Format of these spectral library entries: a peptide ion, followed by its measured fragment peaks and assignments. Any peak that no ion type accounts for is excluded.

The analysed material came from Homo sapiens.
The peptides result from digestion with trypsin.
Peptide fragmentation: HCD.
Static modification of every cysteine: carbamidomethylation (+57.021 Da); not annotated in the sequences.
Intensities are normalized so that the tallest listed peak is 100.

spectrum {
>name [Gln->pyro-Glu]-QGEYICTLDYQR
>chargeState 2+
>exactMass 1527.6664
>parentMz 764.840
         M/Z    rel. int.   Annotation
--------------------------------------
     101.071            6       imm(Q)
     102.055            4       imm(E)
     133.043            2  imm(C(cam))
     136.076          100       imm(Y)
     158.092            2       y1-NH3
     169.061            2           b2
     175.119           23           y1
     251.102            2 DY-CO internal
     270.109            2           a3
     279.097            5  DY internal
     286.150            2       y2-NH3
     293.114            2  EY internal
     298.103           11           b3
     303.177            5           y2
     433.172           13           a4
     443.156            2       b4-H2O
     461.166           16           b4
     466.241           18           y3
     490.197            3 CTLD internal
     546.254            5           a5
     574.251            4           b5
     581.267           13           y4
     694.352            7           y5
     795.397           12           y6
     938.409            5       y7-NH3
     955.430           37           y7
    1068.507            7           y8
}
Assignment confidence: almost certain

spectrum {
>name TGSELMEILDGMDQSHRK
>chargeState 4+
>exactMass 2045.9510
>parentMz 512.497
         M/Z    rel. int.   Annotation
--------------------------------------
     102.055           26       imm(E)
     104.053           42       imm(M)
     129.102            5       y1-H2O
     159.076            7           b2
     199.181           13 IL-CO internal
     201.124            9 LD-CO internal
     215.139           12 EL-CO internal
     227.175            5  IL internal
     228.098            6       b3-H2O
     229.119           10  LD internal
     243.134            8  EL internal
     246.109            6           b3
     261.090            8  ME internal
     286.140           10 LDG internal
     303.213           12           y2
     328.185            5        y5 2+
     330.166            6 SEL internal
     357.140           12       b4-H2O
     374.173            7 ELM internal
     375.151           16           b4
     385.699            8        y6 2+
     419.124            6 DGMD internal
     440.272            9           y3
     451.219            8        y7 2+
     460.240            8           a5
     470.224           18       b5-H2O
     479.730           76        y8 2+
     488.236           22           b5
     528.233            6    y9-H2O 2+
     528.736            8    y9-NH3 2+
     537.244          100        y9 2+
     584.780            7   y10-H2O 2+
     585.278           12   y10-NH3 2+
     593.786           83       y10 2+
     601.265           14       b6-H2O
     619.277           12           b6
     638.338            7       y5-NH3
     650.327           20       y11 2+
     655.367           24           y5
     705.843            6   y12-H2O 2+
     706.346            9 y12-H2O 2+ isotope
     714.845           11       y12 2+
     715.346           11 y12 2+ isotope
     730.307           17       b7-H2O
     748.318           23           b7
     753.359            6       y6-NH3
     770.393           22           y6
     780.372            6       y13 2+
     901.425            6           y7
     958.450           11           y8
    1073.482           13           y9
}
Assignment confidence: almost certain

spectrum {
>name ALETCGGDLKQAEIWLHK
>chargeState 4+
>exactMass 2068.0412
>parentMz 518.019
         M/Z    rel. int.   Annotation
--------------------------------------
     101.072            7       imm(Q)
     102.055           14       imm(E)
     110.072           23       imm(H)
     129.102           30       y1-H2O
     133.043           21  imm(C(cam))
     147.113            9           y1
     157.134          100           a2
     159.092           19       imm(W)
     185.128           36           b2
     203.102            7 ET-CO internal
     213.087            7 ET-H2O internal
     215.139            7 LE-CO internal
     231.097            5  ET internal
     243.133            7  LE internal
     251.150            6  LH internal
     262.086            5  TC internal
     266.161           10       y2-H2O
     284.172           28           y2
     390.107            8 CGGD internal
     397.257           10           y3
     552.283            9       y14 3+
     552.618           11 y14 3+ isotope
     576.832            7        y9 2+
     583.336           21           y4
     585.967            5       y15 3+
     696.420           12           y5
     719.393            7       y12 2+
     719.897            7 y12 2+ isotope
     739.392            5   y13-NH3 2+
     747.906           31       y13 2+
     819.408            5   y14-NH3 2+
     825.459           12           y6
     827.921           16       y14 2+
     828.422           20 y14 2+ isotope
     878.448            6       y15 2+
     896.501           13           y7
    1007.527            5       y8-NH3
    1024.553           10           y8
}
Assignment confidence: almost certain